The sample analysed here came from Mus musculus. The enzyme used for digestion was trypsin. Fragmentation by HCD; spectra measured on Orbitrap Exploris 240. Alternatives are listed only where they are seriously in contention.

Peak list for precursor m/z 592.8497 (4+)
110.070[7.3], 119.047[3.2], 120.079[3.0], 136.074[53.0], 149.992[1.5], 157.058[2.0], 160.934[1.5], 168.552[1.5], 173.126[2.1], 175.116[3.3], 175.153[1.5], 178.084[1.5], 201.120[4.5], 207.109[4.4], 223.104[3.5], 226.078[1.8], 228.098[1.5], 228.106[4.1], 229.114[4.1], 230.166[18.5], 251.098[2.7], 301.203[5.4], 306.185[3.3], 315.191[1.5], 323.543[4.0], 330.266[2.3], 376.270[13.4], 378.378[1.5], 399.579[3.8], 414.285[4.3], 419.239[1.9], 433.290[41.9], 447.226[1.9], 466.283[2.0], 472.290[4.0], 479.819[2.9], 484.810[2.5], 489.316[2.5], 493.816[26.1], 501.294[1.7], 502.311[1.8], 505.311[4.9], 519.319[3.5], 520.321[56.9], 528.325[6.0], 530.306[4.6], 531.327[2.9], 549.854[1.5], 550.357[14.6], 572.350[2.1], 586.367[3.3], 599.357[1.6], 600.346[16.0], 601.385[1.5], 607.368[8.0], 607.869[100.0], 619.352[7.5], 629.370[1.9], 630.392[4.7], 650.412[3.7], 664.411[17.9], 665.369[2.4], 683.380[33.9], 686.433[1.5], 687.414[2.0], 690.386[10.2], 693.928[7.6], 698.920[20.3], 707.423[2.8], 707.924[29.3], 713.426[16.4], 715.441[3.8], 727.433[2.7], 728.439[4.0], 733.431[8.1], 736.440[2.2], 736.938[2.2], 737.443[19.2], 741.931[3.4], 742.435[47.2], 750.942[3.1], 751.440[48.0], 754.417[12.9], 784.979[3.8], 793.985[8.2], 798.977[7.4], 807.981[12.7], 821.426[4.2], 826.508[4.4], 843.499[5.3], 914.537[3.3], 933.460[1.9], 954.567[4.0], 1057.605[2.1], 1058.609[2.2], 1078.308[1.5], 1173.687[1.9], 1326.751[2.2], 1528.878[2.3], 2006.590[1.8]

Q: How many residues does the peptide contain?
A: It contains 16 residues.

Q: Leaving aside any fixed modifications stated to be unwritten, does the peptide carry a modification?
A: Yes: a TMT 6/10/11-plex tag on the N-terminus, a TMT 6/10/11-plex tag on K5 and a TMT 6/10/11-plex tag on K16.

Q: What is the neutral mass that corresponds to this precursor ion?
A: Result 2367.370 Da; calc: (m/z − 1.00728) × 4.

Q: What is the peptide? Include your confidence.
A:
1. [TMT6plex]-ALNTK[TMT6plex]LDLSSLAYSGK[TMT6plex] (confidence 0.99)

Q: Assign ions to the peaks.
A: 136.074 = Y immonium, 173.126 = LS-CO internal, 201.120 = LS internal, 223.104 = YS-CO internal, 229.114 = LD internal, 230.166 = cleaved tag, 251.098 = YS internal, 301.203 = b1, 376.270 = y1, 414.285 = b2, 433.290 = y2, 484.810 = b5-H2O²⁺, 493.816 = b5²⁺, 502.311 = y3-H2O, 520.321 = y3, 528.325 = b3, 550.357 = b6²⁺, 586.367 = K[TMT6plex]LD internal, 599.357 = b7-NH3²⁺, 607.869 = b7²⁺, 629.370 = b4, 664.411 = b8²⁺, 665.369 = y4-H2O, 683.380 = y4, 686.433 = LNTK[TMT6plex] internal, 687.414 = TK[TMT6plex]LD internal, 698.920 = b9-H2O²⁺, 707.924 = b9²⁺, 742.435 = b10-H2O²⁺, 751.440 = b10²⁺, 754.417 = y5, 798.977 = b11-H2O²⁺, 807.981 = b11²⁺, 843.499 = b12²⁺
Probably co-isolated: [TMT6plex]-EIQLLQMANEK[TMT6plex], 3+, precursor 592.34. Ions: 472.290 = b2, 505.311 = y2, 600.346 = b3, 619.352 = y3, 690.386 = y4, 713.426 = b4, 821.426 = y5, 826.508 = b5, 954.567 = b6